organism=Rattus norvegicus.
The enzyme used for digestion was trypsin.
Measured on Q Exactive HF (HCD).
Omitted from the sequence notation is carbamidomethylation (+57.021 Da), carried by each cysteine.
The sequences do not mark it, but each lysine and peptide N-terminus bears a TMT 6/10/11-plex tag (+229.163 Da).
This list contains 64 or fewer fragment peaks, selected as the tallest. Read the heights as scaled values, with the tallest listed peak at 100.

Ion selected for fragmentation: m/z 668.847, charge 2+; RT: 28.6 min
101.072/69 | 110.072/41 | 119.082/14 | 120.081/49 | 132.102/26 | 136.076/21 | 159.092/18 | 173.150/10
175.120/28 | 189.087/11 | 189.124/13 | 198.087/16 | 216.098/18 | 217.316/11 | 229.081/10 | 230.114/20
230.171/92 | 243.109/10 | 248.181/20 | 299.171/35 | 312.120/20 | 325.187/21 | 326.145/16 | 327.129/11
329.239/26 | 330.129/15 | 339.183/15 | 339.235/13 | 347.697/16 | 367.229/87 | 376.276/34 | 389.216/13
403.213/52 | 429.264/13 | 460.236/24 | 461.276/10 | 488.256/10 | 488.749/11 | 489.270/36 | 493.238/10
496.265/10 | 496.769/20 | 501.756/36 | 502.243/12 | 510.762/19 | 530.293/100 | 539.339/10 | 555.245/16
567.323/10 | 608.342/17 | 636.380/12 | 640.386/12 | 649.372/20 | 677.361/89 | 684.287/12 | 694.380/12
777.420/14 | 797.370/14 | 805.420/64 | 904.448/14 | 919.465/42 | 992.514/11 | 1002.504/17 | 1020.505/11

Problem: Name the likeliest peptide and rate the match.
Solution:
1. HYFQNTQGL 0.99

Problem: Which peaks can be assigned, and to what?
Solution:
ion	m/z
imm. Q	101.072
imm. H	110.072
imm. F	120.081
y1	132.102
imm. Y	136.076
y2	189.124
internal NT-H2O	198.087
internal NT	216.098
internal TQ	230.114
intact tag	230.171
internal QN	243.109
y3-H2O	299.171
a1	339.235
b1	367.229
b4++	403.213
b5++	460.236
b6-H2O++	501.756
b6-NH3++	502.243
b6++	510.762
b2	530.293
a3	649.372
b3	677.361
a4	777.420
b4	805.420
b5	919.465
a6	992.514
b6-H2O	1002.504
b6	1020.505

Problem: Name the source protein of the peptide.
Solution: ADP-ribosylation factor 1 (Arf1, P84079), residues 80 to 88 (other genes whose proteins hold it: 4).